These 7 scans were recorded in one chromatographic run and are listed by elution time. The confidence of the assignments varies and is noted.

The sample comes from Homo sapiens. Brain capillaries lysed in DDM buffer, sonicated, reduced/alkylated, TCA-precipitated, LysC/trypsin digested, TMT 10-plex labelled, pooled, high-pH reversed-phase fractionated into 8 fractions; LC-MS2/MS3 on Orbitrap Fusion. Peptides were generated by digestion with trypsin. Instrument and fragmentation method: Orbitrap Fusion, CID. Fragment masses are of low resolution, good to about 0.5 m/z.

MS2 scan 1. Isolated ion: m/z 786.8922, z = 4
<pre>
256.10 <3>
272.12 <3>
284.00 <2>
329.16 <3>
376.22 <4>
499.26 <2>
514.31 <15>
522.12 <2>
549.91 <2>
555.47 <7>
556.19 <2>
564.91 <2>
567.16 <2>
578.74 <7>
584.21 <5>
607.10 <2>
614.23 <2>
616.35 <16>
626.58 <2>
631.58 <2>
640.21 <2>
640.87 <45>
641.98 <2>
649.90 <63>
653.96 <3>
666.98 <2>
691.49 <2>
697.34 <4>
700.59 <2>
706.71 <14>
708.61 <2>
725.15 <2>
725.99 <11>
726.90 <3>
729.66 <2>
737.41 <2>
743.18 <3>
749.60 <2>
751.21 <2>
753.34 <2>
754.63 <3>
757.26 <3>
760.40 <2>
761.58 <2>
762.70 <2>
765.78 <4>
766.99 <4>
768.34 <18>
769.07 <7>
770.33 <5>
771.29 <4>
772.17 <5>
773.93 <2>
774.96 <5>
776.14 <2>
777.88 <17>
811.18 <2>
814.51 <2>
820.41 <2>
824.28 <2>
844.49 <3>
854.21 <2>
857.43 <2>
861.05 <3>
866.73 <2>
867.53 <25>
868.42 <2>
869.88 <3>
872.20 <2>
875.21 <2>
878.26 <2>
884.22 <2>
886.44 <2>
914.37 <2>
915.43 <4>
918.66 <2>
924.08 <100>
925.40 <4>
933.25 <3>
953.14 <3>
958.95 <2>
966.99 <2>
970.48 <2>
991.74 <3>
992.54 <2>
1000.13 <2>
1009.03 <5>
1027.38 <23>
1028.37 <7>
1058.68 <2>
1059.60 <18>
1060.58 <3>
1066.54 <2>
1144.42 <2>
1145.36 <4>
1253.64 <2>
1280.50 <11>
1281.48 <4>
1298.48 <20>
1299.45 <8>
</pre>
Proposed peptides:
1) (tmt)-GNSGEHGEIGLP(ox)GLP(ox)GLP(ox)GTP(ox)GNEGLDGPR	0.75
2) something unlisted	0.25
Fragment assignments:
y2 272.12
y3 329.16
y10^2+ 514.31
b11^2+ 640.87
y13^2+ 649.90
y14^2+ 706.71
b13^2+ or y15-H2O^2+ 725.99
y7 743.18
y9 914.37
b17^2+ 924.08
y10 1027.38
y10 13C 1028.37
b20^2+ 1059.60
b11 or y13-H2O 1280.50
y13 1298.48
y13 13C 1299.45

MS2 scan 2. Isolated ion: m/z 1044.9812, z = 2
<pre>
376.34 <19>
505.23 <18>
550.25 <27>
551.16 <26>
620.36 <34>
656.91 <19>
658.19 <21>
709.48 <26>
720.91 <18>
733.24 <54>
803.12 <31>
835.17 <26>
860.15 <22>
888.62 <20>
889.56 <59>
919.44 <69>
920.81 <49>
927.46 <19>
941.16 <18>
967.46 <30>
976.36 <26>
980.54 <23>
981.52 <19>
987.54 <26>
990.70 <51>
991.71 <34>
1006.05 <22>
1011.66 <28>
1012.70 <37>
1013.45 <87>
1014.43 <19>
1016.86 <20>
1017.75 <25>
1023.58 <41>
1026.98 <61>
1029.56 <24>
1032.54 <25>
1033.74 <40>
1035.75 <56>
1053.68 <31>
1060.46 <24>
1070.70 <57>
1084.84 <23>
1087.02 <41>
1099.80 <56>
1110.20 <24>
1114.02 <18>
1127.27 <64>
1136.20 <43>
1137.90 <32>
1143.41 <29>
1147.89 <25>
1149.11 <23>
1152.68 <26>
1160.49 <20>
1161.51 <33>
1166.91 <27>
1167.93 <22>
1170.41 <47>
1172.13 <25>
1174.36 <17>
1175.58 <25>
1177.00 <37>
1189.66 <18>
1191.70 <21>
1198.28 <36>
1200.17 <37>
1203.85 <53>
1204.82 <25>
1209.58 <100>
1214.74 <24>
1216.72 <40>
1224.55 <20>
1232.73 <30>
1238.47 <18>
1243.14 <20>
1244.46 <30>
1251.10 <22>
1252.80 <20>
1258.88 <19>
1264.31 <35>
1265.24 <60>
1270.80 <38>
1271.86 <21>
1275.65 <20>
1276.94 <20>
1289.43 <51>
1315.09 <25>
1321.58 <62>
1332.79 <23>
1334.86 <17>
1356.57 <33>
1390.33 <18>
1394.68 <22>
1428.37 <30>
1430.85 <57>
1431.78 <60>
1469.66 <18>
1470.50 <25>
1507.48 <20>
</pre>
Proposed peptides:
1) M(ox)FSEADAC(cam)ELWIDEK(tmt)	0.90
Chemical formula: C88[13C]4H138N19[15N]O31S2 | Protein: Spectrin beta chain, non-erythrocytic 1 (SPTBN1, Q01082) | Taxon: Homo sapiens
Fragment assignments:
y1 376.34
y2 505.23
y3 620.36
y4 733.24
y5 919.44
y6 1032.54
p-H2O^2+ 1035.75
y7 1161.51
b10 1170.41
y8 1321.58
b11 1356.57
b12 1469.66
y10 1507.48

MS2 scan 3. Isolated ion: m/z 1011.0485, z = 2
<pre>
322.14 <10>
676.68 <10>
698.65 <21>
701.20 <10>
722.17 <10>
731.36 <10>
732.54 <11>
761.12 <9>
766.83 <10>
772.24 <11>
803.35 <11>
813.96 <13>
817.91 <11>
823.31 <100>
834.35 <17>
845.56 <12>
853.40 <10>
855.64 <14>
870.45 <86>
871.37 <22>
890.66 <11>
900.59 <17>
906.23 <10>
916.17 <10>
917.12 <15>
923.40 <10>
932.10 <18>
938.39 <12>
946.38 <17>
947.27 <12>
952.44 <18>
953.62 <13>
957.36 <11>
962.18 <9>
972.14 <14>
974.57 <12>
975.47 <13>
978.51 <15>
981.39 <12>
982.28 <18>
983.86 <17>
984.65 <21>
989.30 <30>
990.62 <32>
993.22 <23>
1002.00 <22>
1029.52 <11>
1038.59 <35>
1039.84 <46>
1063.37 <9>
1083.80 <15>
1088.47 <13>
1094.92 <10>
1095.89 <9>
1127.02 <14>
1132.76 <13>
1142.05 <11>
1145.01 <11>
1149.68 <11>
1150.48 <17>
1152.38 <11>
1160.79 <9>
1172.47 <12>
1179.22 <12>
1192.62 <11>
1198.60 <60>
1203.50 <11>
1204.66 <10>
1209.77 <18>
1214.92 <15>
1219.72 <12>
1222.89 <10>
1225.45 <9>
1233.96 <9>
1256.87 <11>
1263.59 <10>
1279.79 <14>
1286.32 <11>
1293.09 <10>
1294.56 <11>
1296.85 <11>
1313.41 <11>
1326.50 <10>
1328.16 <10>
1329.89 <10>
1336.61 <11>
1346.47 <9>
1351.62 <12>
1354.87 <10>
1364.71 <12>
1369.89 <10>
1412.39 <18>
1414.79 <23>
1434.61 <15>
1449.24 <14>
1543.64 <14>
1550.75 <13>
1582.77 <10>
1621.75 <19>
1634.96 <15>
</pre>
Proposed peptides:
1) (tmt)-AVAGETILVDGVSEEFR	0.90
Chemical formula: C86[13C]4H146N21[15N]O30 | Protein: Tenascin-R (TNR, Q92752) | Taxon: Homo sapiens
Fragment assignments:
y2 322.14
y7 823.31
b7-H2O 853.40
y8 938.39
p-H2O^2+ 1002.00
y10 1150.48
b10 1198.60
y11 1263.59
b12-H2O 1336.61
y12 1364.71
y14 1550.75
y15 1621.75

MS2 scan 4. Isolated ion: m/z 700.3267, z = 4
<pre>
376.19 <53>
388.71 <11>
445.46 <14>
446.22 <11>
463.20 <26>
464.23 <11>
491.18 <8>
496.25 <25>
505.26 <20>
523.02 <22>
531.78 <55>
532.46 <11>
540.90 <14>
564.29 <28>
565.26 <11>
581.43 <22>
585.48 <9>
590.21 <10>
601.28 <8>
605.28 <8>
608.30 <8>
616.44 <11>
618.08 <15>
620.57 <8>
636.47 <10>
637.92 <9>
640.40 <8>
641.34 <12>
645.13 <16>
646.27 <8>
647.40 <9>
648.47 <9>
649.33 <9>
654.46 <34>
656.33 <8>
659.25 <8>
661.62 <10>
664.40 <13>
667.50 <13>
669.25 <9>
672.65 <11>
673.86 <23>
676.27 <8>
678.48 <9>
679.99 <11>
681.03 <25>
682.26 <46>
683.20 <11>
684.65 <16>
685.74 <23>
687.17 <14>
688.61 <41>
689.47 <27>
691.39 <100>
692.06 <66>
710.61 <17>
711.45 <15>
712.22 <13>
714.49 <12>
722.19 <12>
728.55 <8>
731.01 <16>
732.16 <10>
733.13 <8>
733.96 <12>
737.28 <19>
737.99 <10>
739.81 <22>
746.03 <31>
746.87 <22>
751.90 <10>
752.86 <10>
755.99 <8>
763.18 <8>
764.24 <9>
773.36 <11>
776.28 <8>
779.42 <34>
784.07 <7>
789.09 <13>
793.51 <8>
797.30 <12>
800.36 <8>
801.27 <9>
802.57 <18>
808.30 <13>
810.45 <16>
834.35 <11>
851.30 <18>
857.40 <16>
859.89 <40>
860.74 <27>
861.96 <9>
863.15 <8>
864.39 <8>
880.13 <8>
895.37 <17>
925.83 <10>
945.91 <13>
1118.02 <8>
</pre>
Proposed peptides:
1) NDDDSSEAMNDILAQVATNTETSK(tmt)	0.99
Chemical formula: C109[13C]4H185N30[15N]O49S | Protein: AP-1 complex subunit gamma-1 (AP1G1, O43747) | Taxon: Homo sapiens
Fragment assignments:
y1 376.19
y2 463.20
y2 13C 464.23
y3 564.29
y3 13C 565.26
b12^2+ or y10^2+ 654.46
b7 763.18
b15^2+ 810.45
b8 834.35
b16^2+ 859.89
b17^2+ 895.37
b18^2+ 945.91

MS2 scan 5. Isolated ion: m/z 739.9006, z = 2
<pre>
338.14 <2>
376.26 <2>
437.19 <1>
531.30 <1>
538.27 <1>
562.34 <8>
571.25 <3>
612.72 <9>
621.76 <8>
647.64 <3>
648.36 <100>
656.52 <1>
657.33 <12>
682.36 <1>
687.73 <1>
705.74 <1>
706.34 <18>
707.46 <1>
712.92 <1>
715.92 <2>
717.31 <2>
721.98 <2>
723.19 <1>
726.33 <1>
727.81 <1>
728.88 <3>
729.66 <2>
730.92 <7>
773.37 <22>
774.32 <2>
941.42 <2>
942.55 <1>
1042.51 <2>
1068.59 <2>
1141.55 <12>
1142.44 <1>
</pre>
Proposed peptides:
1) (tmt)-SDVEIPATVTAF	0.90
Chemical formula: C64[13C]4H108N13[15N]O22 | Protein: Gamma-adducin (ADD3, Q9UEY8) | Taxon: Homo sapiens
Fragment assignments:
y3 338.14
y4 437.19
y5 538.27
y7 706.34
y7 13C 707.46
p-H2O^2+ 730.92
b5 773.37
b5 13C 774.32
b7 941.42
b7 13C 942.55
b8 1042.51
b9 1141.55
b9 13C 1142.44

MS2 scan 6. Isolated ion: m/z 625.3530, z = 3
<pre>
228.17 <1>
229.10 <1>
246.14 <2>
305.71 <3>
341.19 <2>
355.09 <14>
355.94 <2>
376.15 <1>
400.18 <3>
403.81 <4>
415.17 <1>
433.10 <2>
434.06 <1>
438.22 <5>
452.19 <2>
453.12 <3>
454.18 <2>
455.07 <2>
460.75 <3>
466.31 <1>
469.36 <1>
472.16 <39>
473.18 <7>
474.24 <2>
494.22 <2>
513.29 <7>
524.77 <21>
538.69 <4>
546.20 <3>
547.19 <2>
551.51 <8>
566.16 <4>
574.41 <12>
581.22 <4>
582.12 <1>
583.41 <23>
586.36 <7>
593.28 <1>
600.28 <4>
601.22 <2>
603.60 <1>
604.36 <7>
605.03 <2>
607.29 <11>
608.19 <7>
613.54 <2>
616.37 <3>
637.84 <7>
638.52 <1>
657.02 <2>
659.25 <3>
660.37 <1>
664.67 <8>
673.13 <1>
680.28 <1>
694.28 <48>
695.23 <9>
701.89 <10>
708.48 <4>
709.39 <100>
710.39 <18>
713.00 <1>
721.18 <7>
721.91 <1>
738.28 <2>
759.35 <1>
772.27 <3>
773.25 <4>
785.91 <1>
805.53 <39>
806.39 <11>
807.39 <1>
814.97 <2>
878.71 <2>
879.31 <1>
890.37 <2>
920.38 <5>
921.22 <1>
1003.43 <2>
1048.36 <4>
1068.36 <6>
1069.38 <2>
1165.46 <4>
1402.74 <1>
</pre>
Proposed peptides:
1) (tmt)-AVLPVPPEELQPEQV	0.99
Chemical formula: C83[13C]4H141N18[15N]O26 | Protein: Epidermal growth factor-like protein 8 (EGFL8, Q99944) | Taxon: Homo sapiens
Fragment assignments:
y2 246.14
b5^2+ 355.09
b2 400.18
b7^2+ 452.19
y4 472.16
y4 13C 473.18
b3 513.29
y10-H2O^2+ 574.41
b9^2+ 581.22
y10^2+ 583.41
y5 600.28
y5 13C 601.22
b10^2+ 637.84
b11^2+ 701.89
b5 709.39
b5 13C 710.39
b13^2+ 814.97
y9 1068.36
y9 13C 1069.38
y10 1165.46
b11 1402.74

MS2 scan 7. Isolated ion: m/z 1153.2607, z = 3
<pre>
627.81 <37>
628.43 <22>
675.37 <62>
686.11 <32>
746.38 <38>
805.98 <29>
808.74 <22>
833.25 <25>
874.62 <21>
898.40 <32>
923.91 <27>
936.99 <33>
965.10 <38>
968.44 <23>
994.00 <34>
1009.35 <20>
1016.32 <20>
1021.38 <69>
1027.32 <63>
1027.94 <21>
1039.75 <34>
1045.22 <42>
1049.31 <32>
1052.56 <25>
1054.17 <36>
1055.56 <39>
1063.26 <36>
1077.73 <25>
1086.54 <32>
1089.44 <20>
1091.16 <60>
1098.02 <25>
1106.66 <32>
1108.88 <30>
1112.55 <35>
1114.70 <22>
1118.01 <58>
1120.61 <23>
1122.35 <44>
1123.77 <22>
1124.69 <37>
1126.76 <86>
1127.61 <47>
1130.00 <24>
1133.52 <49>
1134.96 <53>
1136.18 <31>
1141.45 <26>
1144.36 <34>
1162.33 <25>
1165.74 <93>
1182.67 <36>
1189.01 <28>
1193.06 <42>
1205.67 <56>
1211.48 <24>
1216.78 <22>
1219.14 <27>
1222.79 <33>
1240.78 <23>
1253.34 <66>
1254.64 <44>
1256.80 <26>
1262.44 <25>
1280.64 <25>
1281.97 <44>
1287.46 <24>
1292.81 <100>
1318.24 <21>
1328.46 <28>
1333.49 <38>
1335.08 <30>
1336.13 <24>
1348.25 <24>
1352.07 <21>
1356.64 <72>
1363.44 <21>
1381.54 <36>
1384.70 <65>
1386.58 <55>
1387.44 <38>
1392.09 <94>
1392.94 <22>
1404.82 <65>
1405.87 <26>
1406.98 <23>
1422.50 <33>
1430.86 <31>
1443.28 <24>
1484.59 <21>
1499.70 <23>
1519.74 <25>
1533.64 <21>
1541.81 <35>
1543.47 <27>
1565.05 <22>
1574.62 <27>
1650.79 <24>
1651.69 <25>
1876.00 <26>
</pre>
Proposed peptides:
1) (tmt)-ANRDPDAGIDEAQVEQDAQALFQAGELK(tmt)	0.99
Chemical formula: C142[13C]8H239N39[15N]2O52 | Protein: Annexin A5 (ANXA5, P08758) | Taxon: Homo sapiens
Fragment assignments:
b10^2+ 627.81
y4 675.37
y5 746.38
y6 874.62
b6 898.40
b17^2+ 1027.32
b18^2+ 1063.26
y9 1205.67
y20^2+ 1216.78
b21^2+ 1219.14
b10 1254.64
y22^2+ 1280.64
b22^2+ 1292.81
b23^2+ 1356.64
y24^2+ 1386.58
b24^2+ 1392.09
y11 1404.82
y11 13C 1405.87
y12 1519.74
b27^2+ 1541.81
y15 1876.00